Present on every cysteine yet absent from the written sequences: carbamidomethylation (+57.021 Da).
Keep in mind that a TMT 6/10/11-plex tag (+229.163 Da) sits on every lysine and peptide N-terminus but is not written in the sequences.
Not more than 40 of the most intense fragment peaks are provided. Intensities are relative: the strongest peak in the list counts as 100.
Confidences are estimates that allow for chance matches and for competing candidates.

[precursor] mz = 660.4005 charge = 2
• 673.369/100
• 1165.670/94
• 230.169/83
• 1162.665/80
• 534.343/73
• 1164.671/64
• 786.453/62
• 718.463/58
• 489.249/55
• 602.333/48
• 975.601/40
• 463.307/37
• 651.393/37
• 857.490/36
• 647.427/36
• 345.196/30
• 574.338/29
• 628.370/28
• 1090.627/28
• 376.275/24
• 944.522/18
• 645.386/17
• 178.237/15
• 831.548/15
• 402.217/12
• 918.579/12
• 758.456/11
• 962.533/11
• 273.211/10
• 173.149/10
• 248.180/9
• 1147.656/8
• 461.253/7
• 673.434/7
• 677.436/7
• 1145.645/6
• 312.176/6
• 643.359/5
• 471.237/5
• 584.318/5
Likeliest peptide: DGSIAIASK [high]
Error: +0.2 ppm
Share of listed intensity explained: 67%
Observed mass: 1318.786 Da
Stretches of unproven order: none
Identified fragments: 230.169 is cleaved tag, 345.196 is b1, 376.275 is y1, 402.217 is b2, 461.253 is a3, 463.307 is y2, 471.237 is b3-H2O, 489.249 is b3, 534.343 is y3, 574.338 is a4, 584.318 is b4-H2O, 602.333 is b4, 647.427 is y4, 651.393 is prec-H2O++, 673.369 is b5, 718.463 is y5, 758.456 is a6, 786.453 is b6, 831.548 is y6, 857.490 is b7, 918.579 is y7, 944.522 is b8, 975.601 is y8

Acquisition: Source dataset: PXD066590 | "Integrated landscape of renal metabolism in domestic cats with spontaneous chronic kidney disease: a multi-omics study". This one is from Felis catus. Conditions of this sample: material: kidney cortex. Protease used: trypsin. Instrument for these spectra: Orbitrap Fusion Lumos.